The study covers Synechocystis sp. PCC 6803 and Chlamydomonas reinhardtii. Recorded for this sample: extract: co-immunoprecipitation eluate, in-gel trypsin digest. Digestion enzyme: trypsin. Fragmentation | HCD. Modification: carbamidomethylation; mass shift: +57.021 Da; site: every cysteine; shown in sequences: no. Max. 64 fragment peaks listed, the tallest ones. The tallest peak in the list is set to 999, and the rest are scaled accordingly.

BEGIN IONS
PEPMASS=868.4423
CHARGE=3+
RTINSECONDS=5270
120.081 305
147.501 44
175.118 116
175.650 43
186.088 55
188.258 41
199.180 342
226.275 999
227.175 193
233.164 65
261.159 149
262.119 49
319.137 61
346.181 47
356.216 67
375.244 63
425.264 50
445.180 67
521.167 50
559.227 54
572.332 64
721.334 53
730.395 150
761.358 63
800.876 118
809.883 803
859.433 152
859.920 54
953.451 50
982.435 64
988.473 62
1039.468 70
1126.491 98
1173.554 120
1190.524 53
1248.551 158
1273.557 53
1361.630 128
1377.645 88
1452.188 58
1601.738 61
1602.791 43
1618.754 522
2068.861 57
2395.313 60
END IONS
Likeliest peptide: LLEATGISTVPGSGFGQEEGTFHLR, probability 99%
Elemental formula: C115H179N31O38
Monoisotopic mass: 2602.3027 Da
Precursor error: +0.9 ppm
Intensity explained: 57%
Backbone bonds with an ion: 13 of 24
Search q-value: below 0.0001
Order taken from the database: A4-I7, S8-V10, G12-S13, G14-F15, G16-Q17, G20-T21, H23-L24
Peaks accounted for:
- y1+ +R, 175.118
- y3+ +HL, 425.264
- y4+ +F, 572.332
- y6+ +GT, 730.395
- y7+ +E, 859.433
- y8+ +E, 988.473
- y10+ +GQ, 1173.554
- y12+ +GF, 1377.645
- y14++ +GS, 761.358
- y15+ +P, 1618.754
- y15++, 809.883
- y18++ +STV, 953.451
- b2+ +LL, 227.175
- b3+ +E, 356.216
- y15-NH3+, 1601.738
- y15-H2O++, 800.876
- a2+, 199.180
- internal GQ, 186.088
- internal GFG, 262.119
- imm(F), 120.081